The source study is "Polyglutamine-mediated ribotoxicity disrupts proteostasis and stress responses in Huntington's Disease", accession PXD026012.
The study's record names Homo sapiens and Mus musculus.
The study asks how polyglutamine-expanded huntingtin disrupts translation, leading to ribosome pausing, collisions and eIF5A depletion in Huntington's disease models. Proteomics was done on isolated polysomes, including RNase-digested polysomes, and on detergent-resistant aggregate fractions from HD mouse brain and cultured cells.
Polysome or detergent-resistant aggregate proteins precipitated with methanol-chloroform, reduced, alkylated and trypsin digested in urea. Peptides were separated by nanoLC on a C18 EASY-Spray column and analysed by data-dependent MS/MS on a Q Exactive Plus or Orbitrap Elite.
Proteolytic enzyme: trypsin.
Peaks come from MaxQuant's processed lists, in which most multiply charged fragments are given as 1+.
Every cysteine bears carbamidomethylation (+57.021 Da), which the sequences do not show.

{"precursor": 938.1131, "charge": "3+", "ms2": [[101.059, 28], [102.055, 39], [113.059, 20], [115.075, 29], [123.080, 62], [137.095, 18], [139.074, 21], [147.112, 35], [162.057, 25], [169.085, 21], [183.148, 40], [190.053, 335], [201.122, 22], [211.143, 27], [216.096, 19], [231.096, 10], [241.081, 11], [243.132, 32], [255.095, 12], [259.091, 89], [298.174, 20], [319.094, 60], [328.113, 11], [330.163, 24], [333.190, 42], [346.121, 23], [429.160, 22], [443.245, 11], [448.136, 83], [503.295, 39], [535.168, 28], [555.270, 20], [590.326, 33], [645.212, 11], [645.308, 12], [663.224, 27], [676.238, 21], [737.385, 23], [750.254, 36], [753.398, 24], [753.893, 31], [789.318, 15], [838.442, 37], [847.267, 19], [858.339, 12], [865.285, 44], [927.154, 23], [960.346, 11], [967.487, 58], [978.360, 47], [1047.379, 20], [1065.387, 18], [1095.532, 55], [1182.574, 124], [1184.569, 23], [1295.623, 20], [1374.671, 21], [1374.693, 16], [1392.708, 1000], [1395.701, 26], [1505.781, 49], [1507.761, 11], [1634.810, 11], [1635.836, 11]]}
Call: [Acetyl]-M[Oxidation]EESQSDISLELPLSQETFSGLWK (almost certain)
PTMs: acetylation on the N-terminus and oxidation on M1; Theoretical neutral mass: 2811.3161 Da; Precursor mass error: +0.5 ppm; Explained intensity: 87%; Bonds covered: 21 of 23; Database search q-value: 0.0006; Stretches of unproven order: P13-L14, G21-L22
Matched peaks: 102.055 (immonium E); 147.112 (y1); 162.057 (a1); 183.148 (internal LP-CO); 190.053 (b1); 201.122 (internal IS); 211.143 (internal LP); 216.096 (internal SQ); 231.096 (internal ET); 241.081 (internal EE-H2O); 243.132 (internal LE); 255.095 (b2-CH4SO); 259.091 (internal EE); 298.174 (internal PLS); 319.094 (b2); 328.113 (internal EES-H2O); 330.163 (internal SLE); 333.190 (y2); 346.121 (internal EES); 443.245 (internal ISLE); 448.136 (b3); 503.295 (y4); 535.168 (b4); 555.270 (internal PLSQE); 590.326 (y5); 645.212 (b5-H2O); 663.224 (b5); 737.385 (y6); 750.254 (b6); 753.398 (y13²⁺); 753.893 (y13²⁺+i); 838.442 (y7); 847.267 (b7-H2O); 865.285 (b7); 960.346 (b8-H2O); 967.487 (y8); 978.360 (b8); 1047.379 (b9-H2O); 1065.387 (b9); 1095.532 (y9); 1182.574 (y10); 1374.693 (y12-H2O); 1392.708 (y12); 1505.781 (y13); 1634.810 (y14)